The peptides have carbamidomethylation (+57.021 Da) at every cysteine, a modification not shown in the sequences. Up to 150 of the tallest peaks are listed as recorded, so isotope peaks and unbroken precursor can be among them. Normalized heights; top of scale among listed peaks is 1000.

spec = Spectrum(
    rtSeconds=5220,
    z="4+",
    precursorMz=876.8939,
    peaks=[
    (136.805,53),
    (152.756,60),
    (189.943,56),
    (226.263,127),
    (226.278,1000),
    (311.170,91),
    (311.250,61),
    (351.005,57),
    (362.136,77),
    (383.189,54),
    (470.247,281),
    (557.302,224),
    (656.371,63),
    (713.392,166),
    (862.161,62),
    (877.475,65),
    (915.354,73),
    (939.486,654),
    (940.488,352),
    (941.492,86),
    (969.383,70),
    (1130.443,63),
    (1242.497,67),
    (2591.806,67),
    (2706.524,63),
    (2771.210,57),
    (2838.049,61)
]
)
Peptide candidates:
1. DVM[+15.9949]SYGM[+15.9949]VLCASDDAHGTVDPVNVPEGVPVGER (possible, 60%)
Measured neutral mass: 3503.546 Da
What each peak is: 939.49: y9; 940.49: y9 isotope; 470.25: y9++; 557.30: y5; 713.39: y7; 311.17: internal-PVN; 941.49: y9 2nd isotope; 362.14: b3; 915.35: b8; 656.37: y6; 383.19: internal-VPEG

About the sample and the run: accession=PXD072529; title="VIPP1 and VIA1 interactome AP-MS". Species in the dataset: Synechocystis sp. PCC 6803 and Chlamydomonas reinhardtii. Experimental condition: extract: co-immunoprecipitation eluate, in-gel trypsin digest. Digestion of the proteins employed trypsin. These are HCD spectra.